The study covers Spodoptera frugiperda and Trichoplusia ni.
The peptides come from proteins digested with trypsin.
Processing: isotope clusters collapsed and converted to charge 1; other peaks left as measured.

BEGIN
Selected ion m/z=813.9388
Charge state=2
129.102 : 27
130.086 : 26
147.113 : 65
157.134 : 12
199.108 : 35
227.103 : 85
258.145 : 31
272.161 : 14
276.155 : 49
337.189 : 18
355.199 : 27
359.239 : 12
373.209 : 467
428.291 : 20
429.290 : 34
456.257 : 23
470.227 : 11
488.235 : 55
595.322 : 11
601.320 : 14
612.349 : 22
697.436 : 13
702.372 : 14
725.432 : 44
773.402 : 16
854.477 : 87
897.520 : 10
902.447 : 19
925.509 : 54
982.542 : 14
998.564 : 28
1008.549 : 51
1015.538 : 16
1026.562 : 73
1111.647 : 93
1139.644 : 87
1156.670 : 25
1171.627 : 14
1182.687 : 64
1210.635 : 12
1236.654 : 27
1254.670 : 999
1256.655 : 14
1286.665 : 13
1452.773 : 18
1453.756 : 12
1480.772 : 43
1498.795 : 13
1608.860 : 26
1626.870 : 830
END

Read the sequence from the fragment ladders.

In neutral form, the 2+ precursor at m/z 813.9388 has a mass of 1625.863 Da.

y series, reading in from the C-terminus, initial value water plus a proton (19.018):
y1 147.113: +128.095 = K
y2 276.155: +129.042 = E
y3 373.209: +97.054 = P
y4 488.235: +115.026 = D
y5 601.320: +113.085 = L/I
y6 702.372: +101.052 = T
y7 773.402: +71.030 = A
y8 902.447: +129.045 = E
y9 1015.538: +113.091 = L/I
y? 1171.627: +156.089 = possibly R, or G + V
y? 1286.665: +115.038 = D
Remainder from the last y ion to MH+: 340.21 = a gap, not read here

For the b series, read from the N-terminus and start from a proton (1.007):
b? 456.257: +455.250 = a gap, not read here
b? 612.349: +156.092 = possibly R, or G + V
b? 725.432: +113.083 = L/I
b? 854.477: +129.045 = E
b? 925.509: +71.032 = A
b? 1026.562: +101.053 = T
b? 1139.644: +113.082 = L/I
b? 1254.670: +115.026 = D
b? 1480.772: +226.102 = possibly E + P
Step from the last b ion to MH+ less water: 128.09 = K

What the steps support is <gap 340.21>D<gap 156.092>LEATLDPEK; they leave the rest open. L stands for leucine or isoleucine, which have the same mass.

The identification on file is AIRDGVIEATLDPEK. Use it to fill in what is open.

340.21 Da is AIR, whose residues add up to 340.222.
156.092 Da is GV, whose residues add up to 156.090.
Total: 1625.862 Da calculated, 1625.863 Da from the precursor.

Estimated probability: 99%
Marked peaks: y1 = 147.113 | y2 = 276.155 | y3 = 373.209 | y4 = 488.235 | y5 = 601.320 | y6 = 702.372 | y7 = 773.402 | y8 = 902.447 | y9 = 1015.538 | y11 = 1171.627 | y12 = 1286.665 | b4 = 456.257 | b6 = 612.349 | b7 = 725.432 | b8 = 854.477 | b9 = 925.509 | b10 = 1026.562 | b11 = 1139.644 | b12 = 1254.670 | b14 = 1480.772 | y1-18 = 129.102 | y1-17 = 130.086 | y2-18 = 258.145 | y3-18 = 355.199 | y4-18 = 470.227 | b6-17 = 595.322 | b10-18 = 1008.549 | b12-18 = 1236.654 | a2 = 157.134 | a7 = 697.436 | a9 = 897.520 | a10 = 998.564 | a11 = 1111.647 | a14 = 1452.773 | p = 1626.870 | internal PE-28 = 199.108 | internal PE = 227.103